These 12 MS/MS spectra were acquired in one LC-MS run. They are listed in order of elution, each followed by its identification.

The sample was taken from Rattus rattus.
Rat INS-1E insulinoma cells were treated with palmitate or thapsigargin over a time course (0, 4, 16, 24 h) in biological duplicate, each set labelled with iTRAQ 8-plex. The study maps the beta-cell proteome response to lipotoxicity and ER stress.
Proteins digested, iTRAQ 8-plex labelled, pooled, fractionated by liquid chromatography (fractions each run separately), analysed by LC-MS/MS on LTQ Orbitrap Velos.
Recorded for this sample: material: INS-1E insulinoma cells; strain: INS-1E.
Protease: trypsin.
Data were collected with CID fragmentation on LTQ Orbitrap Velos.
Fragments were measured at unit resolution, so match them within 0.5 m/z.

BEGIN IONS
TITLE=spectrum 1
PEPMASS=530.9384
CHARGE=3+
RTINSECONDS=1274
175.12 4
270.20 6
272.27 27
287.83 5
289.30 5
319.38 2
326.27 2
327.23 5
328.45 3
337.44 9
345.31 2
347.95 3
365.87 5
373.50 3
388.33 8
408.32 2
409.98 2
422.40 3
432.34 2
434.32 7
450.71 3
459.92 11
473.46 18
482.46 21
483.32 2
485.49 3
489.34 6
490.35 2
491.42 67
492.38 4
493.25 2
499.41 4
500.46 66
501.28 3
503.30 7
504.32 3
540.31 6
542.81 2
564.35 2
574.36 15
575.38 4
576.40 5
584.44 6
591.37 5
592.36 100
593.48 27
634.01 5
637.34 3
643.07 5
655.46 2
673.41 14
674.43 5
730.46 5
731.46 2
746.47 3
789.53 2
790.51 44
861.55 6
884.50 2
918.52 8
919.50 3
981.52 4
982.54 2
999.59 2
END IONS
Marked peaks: y1 175.12; y2-NH3 272.27; y2 289.30; y6++ 337.44; y7++ 365.87; y3 388.33; b1 434.32; b7++ 459.92; y4 489.34; y4 isotope 490.35; y10-H2O++ 491.42; y10++ 500.46; b2-H2O 503.30; b2-H2O isotope 504.32; a3 564.35; b3-H2O 574.36; b3-H2O isotope 575.38; y5 576.40; b3 592.36; b3 isotope 593.48; y6-H2O 655.46; y6 673.41; y6 isotope 674.43; y7 730.46; y7 isotope 731.46; b5 746.47; b6 861.55; y9-H2O 884.50; b7 918.52; b7 isotope 919.50; y10 999.59
Candidate: [iTRAQ8plex]-ESAPGDGPSTVNR (99%)
Modifications: an iTRAQ 8-plex tag on the N-terminus | Order taken from the database: S2-A3, P4-G5

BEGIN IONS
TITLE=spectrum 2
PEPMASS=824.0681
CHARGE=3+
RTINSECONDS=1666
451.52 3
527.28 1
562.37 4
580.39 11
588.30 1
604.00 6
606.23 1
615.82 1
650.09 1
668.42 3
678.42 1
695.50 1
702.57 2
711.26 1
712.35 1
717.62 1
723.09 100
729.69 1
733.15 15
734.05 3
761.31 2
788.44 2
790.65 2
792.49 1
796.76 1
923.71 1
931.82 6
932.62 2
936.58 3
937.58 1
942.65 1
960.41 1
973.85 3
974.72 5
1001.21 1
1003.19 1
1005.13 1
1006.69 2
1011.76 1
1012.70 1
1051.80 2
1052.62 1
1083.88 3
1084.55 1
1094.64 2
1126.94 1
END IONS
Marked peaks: y11++ 604.00; y12++ 668.42; y17+++ 723.09; y13++ 733.15; y9 936.58; y9 isotope 937.58; y17++ 1083.88
Candidate: [Acetyl]-M[Oxidation]DPGK[iTRAQ8plex]DEENRPQPSGPPTR (90%)
Modifications: acetylation on the N-terminus, oxidation on M1 and an iTRAQ 8-plex tag on K5 | Order taken from the database: M1-D2, P3-D6, N9-R10, P11-R19

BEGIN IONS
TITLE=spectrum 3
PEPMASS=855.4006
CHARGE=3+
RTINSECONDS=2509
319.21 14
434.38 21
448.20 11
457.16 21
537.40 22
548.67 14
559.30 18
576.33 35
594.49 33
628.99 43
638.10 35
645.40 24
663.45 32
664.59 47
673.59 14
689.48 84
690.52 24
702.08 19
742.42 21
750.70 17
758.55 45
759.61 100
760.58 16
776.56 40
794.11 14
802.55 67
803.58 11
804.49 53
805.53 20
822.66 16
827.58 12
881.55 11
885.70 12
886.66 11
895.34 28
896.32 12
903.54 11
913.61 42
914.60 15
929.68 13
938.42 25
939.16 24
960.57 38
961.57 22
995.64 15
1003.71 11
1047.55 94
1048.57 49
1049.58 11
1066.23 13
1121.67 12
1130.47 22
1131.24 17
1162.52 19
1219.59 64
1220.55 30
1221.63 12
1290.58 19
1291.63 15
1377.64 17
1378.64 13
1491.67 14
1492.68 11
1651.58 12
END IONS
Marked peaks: y3 319.21; b1 434.38; y4 448.20; b7++ 537.40; y5-NH3 559.30; y5 576.33; b8++ 594.49; b9++ 638.10; b4-H2O 645.40; b4 663.45; b10++ 673.59; y6 689.48; y6 isotope 690.52; b11++ 702.08; b5-H2O 758.55; b12++ 759.61; b5 776.56; b13-H2O++ 794.11; y7 804.49; y7 isotope 805.53; b14-H2O++ 822.66; y17++ 895.34; y8 903.54; b6 913.61; b6 isotope 914.60; b16-H2O++ 929.68; b16++ 938.42; y9 960.57; y9 isotope 961.57; y10 1047.55; y10 isotope 1048.57; y21++ 1066.23; y11 1162.52; y12 1219.59; y12 isotope 1220.55; y13 1290.58; y13 isotope 1291.63; y14 1377.64; y14 isotope 1378.64; y15 1491.67; y15 isotope 1492.68
Candidate: [iTRAQ8plex]-EAASIHC[Carbamidomethyl]NSAGDSGVDLQEGSR (99%)
Modifications: an iTRAQ 8-plex tag on the N-terminus and carbamidomethylation on C7 | Order taken from the database: A2-S4, G20-R22

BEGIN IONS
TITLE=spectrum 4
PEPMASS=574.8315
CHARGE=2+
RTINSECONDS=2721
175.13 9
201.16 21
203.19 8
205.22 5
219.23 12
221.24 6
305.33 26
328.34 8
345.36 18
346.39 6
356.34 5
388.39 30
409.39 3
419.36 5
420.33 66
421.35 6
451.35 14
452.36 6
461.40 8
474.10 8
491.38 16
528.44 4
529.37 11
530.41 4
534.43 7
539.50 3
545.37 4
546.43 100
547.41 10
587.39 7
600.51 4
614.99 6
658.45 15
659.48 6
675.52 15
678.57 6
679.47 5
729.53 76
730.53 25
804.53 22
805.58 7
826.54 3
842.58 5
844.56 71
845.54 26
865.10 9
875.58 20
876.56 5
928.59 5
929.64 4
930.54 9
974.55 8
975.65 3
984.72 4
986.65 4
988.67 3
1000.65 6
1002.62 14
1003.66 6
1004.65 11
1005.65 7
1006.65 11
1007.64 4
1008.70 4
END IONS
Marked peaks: y1 175.13; y3-NH3 328.34; y3 345.36; b1 420.33; b1 isotope 421.35; b2 491.38; a3 534.43; y5 587.39; y6 658.45; y6 isotope 659.48; b4 675.52; y7 729.53; y7 isotope 730.53; b5 804.53; b5 isotope 805.58; b6 875.58; b6 isotope 876.56; b7 974.55; b7 isotope 975.65
Candidate: [iTRAQ8plex]-DAALEAVR (99%)
Modifications: an iTRAQ 8-plex tag on the N-terminus | Order taken from the database: none

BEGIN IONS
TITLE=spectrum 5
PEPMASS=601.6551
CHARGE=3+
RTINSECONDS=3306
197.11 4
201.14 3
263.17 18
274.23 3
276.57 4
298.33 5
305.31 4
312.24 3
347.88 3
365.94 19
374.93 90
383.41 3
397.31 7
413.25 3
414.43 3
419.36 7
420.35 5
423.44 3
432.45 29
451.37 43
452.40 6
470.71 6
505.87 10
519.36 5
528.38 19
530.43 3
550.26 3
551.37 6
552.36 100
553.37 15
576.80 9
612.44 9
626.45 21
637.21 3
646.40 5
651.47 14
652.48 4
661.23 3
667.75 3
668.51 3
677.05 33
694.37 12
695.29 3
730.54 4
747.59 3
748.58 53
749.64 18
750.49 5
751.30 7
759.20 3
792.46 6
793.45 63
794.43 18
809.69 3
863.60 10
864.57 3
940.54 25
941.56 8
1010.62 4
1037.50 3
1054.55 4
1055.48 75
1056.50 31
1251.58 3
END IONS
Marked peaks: y4++ 374.93; b1 419.36; y5++ 432.45; y1 451.37; y1 isotope 452.40; b5++ 470.71; y6++ 505.87; b6-H2O++ 519.36; b6++ 528.38; a2 551.37; y2 552.36; y2 isotope 553.37; b7++ 576.80; b8++ 626.45; y3 651.47; y3 isotope 652.48; b9++ 677.05; b3 694.37; b3 isotope 695.29; y4-H2O 730.54; y4 748.58; y4 isotope 749.64; b4 793.45; b4 isotope 794.43; y5 863.60; y5 isotope 864.57; b5 940.54; b5 isotope 941.56; y6 1010.62; b6-H2O 1037.50; b6 1055.48; b6 isotope 1056.50; b8 1251.58
Candidate: [iTRAQ8plex]-NC[Carbamidomethyl]DVFDPVTK[iTRAQ8plex] (99%)
Modifications: an iTRAQ 8-plex tag on the N-terminus, carbamidomethylation on C2 and an iTRAQ 8-plex tag on K10 | Order taken from the database: C2-D3

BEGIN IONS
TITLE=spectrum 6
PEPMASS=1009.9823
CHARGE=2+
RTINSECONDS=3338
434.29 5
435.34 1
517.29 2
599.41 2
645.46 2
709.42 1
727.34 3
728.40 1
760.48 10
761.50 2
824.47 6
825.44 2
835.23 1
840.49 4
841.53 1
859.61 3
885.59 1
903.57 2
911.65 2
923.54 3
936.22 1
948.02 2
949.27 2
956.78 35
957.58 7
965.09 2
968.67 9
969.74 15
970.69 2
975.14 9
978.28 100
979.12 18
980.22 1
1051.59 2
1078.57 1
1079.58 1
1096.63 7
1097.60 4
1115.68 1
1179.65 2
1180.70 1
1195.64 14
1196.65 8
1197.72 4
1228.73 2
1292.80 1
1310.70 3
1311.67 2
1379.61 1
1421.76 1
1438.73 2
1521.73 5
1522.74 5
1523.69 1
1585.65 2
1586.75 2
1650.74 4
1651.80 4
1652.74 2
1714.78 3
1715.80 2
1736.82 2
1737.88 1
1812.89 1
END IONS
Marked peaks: b1 434.29; b1 isotope 435.34; y4 599.41; y5 727.34; y5 isotope 728.40; b4 824.47; b4 isotope 825.44; y6 840.49; y6 isotope 841.53; b5 923.54; y8 968.67; b6 1051.59; y9 1096.63; y9 isotope 1097.60; b8 1179.65; b8 isotope 1180.70; y10 1195.64; y10 isotope 1196.65; y11 1310.70; y11 isotope 1311.67; y12 1438.73
Candidate: [iTRAQ8plex]-EM[Oxidation]QDVQGALQC[Carbamidomethyl]YTR (99%)
Modifications: an iTRAQ 8-plex tag on the N-terminus, oxidation on M2 and carbamidomethylation on C11 | Order taken from the database: G7-A8, C11-R14

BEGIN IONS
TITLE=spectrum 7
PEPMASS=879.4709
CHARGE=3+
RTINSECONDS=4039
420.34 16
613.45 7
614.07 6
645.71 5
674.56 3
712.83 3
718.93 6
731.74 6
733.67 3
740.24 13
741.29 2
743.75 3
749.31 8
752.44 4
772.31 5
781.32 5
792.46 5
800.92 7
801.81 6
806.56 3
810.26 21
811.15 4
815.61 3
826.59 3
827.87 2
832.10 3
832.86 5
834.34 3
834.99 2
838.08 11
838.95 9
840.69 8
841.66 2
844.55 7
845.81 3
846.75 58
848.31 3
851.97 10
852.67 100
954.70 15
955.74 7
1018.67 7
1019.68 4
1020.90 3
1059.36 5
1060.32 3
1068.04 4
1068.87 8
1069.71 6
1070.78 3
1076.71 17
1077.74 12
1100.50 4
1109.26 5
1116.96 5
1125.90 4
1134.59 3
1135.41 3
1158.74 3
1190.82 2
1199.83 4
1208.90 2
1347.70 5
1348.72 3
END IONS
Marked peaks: b1 420.34; b9++ 674.56; b10++ 752.44; y6 792.46; b11++ 810.26; b5-H2O 844.55; y8 1018.67; y8 isotope 1019.68; b7 1076.71; b7 isotope 1077.74; y18++ 1109.26; b9 1347.70; b9 isotope 1348.72
Candidate: [iTRAQ8plex]-DLSLEVDRDRDLLIQQTM[Oxidation]R (90%)
Modifications: an iTRAQ 8-plex tag on the N-terminus and oxidation on M18 | Order taken from the database: L2-D7, R8-D9, I14-R19

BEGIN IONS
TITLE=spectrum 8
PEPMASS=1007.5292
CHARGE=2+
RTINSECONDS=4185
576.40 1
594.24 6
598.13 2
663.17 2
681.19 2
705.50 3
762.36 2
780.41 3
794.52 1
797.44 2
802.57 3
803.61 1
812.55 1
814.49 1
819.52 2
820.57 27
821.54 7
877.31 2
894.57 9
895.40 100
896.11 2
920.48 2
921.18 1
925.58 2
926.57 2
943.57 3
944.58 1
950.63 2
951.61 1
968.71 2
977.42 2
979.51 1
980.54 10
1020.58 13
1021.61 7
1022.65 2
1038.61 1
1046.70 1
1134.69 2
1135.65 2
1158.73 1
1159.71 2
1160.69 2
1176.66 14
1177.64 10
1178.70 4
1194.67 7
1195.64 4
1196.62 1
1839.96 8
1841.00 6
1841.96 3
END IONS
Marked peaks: y9++ 598.13; b4 705.50; b5-H2O 802.57; b5-H2O isotope 803.61; b5 820.57; b5 isotope 821.54; y7 968.71; y9-H2O 1176.66; y9-H2O isotope 1177.64; y9 1194.67; y9 isotope 1195.64; b13 1839.96; b13 isotope 1841.00
Candidate: [iTRAQ8plex]-TGLEDPERYLFVDR (90%)
Modifications: an iTRAQ 8-plex tag on the N-terminus | Order taken from the database: T1-E4, P6-E7, R8-D13

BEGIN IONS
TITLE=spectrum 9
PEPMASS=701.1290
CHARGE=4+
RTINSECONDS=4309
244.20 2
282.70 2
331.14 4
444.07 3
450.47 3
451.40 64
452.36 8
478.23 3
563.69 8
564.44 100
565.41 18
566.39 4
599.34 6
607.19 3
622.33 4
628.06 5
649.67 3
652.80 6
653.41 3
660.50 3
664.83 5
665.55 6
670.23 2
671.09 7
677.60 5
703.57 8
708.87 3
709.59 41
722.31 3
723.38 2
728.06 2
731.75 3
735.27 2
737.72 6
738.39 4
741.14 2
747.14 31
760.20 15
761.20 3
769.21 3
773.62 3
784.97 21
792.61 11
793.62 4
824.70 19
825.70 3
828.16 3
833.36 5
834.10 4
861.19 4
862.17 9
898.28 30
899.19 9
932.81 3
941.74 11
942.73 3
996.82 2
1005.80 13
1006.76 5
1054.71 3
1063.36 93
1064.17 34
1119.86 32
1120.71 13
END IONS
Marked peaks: y1 451.40; y1 isotope 452.36; y2 564.44; y2 isotope 565.41; y3 677.60; b10++ 760.20; b4 773.62; y4 792.61; y4 isotope 793.62; b11++ 824.70; b12++ 898.28; b13++ 941.74; b14++ 1005.80; b15++ 1063.36; b16++ 1119.86
Candidate: [iTRAQ8plex]-NLQLLM[Oxidation]DRVDEM[Oxidation]SQDIIK[iTRAQ8plex] (99%)
Modifications: an iTRAQ 8-plex tag on the N-terminus, oxidation on M6, oxidation on M12 and an iTRAQ 8-plex tag on K18 | Order taken from the database: N1-L4, L5-D10

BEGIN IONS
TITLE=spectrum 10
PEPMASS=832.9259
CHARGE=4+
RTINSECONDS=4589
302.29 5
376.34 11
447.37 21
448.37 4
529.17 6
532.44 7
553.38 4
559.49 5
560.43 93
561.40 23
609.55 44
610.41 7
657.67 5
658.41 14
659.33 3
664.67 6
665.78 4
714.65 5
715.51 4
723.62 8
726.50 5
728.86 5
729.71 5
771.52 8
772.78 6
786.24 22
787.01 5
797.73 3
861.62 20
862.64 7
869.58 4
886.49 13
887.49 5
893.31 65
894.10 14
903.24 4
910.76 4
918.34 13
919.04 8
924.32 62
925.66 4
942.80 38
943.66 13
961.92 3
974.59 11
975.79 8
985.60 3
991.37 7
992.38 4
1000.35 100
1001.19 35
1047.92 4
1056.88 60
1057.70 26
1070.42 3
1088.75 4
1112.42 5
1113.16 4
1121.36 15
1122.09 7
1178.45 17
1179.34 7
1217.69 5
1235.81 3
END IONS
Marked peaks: b1 376.34; b2 447.37; b2 isotope 448.37; a3 532.44; y5 553.38; b3 560.43; b3 isotope 561.40; b9++ 609.55; b5 714.65; b11++ 723.62; y14++ 786.24; b6 861.62; b6 isotope 862.64; y16++ 893.31; y17++ 942.80; b7 974.59; y18++ 1000.35; y19++ 1056.88; b8 1088.75; y20++ or b19-H2O++ 1121.36; y21++ 1178.45; b9 1217.69
Candidate: [iTRAQ8plex]-AALPGM[Oxidation]LNELDVDVNEGSLM[Oxidation]ELQGHIAR (99%)
Modifications: an iTRAQ 8-plex tag on the N-terminus, oxidation on M6 and oxidation on M20 | Order taken from the database: P4-G5, D13-V14, N15-Q23, G24-R28

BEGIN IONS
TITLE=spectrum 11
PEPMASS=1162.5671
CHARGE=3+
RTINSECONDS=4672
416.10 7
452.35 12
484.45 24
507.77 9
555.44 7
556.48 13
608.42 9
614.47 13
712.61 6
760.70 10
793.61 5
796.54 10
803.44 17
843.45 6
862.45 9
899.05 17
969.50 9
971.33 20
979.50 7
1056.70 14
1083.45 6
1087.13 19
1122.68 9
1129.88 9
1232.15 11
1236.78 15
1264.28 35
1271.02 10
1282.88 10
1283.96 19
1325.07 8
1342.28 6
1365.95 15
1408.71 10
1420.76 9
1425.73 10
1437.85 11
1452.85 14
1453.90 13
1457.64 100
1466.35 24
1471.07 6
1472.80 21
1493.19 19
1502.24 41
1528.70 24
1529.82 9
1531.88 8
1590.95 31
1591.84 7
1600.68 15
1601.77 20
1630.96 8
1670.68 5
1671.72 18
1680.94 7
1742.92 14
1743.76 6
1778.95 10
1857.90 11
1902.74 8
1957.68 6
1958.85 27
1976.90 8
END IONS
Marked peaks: y5 555.44; y16-H2O++ 899.05; b19-H2O++ 1232.15; y25-H2O++ 1425.73; b23-H2O++ 1457.64; b23++ 1466.35; y13 1528.70; y13 isotope 1529.82; b26-H2O++ 1590.95; b11 1600.68; b12 1671.72
Candidate: [iTRAQ8plex]-NQAFIEM[Oxidation]STEEAANTM[Oxidation]VNYYTSVAPVLR (90%)
Modifications: an iTRAQ 8-plex tag on the N-terminus, oxidation on M7 and oxidation on M16 | Order taken from the database: N1-E11, A13-T15, M16-V23, A24-R28

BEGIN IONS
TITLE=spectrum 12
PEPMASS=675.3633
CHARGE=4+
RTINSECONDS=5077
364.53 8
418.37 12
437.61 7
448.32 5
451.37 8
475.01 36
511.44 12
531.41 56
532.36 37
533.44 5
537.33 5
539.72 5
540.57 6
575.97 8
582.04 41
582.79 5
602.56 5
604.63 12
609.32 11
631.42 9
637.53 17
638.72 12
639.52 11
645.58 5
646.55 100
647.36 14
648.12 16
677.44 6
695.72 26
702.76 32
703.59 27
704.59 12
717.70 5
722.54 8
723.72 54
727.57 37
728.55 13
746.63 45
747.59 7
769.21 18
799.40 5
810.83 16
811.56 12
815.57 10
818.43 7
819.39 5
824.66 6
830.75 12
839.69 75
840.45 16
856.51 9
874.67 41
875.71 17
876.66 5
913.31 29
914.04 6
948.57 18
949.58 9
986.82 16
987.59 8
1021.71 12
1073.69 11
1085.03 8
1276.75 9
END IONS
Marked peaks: b1 418.37; y8++ 475.01; b2 531.41; y4-NH3 537.33; y10++ 582.04; y16+++ 609.32; y11-H2O++ 637.53; y11++ 646.55; b9++ 648.12; y12++ 702.76; y6 722.54; y19+++ 723.72; b4 727.57; b4 isotope 728.55; y13++ 746.63; b11++ 769.21; y14++ 810.83; b12++ 818.43; y15++ 839.69; b5 874.67; b5 isotope 875.71; y16++ 913.31; y8 948.57; y8 isotope 949.58; y17++ 986.82; b6 1021.71; y19++ 1085.03; b9-H2O 1276.75
Candidate: [iTRAQ8plex]-LLPVFFGESIEVDPEPAHEIR (99%)
Modifications: an iTRAQ 8-plex tag on the N-terminus | Order taken from the database: P3-V4, P14-E15, P16-R21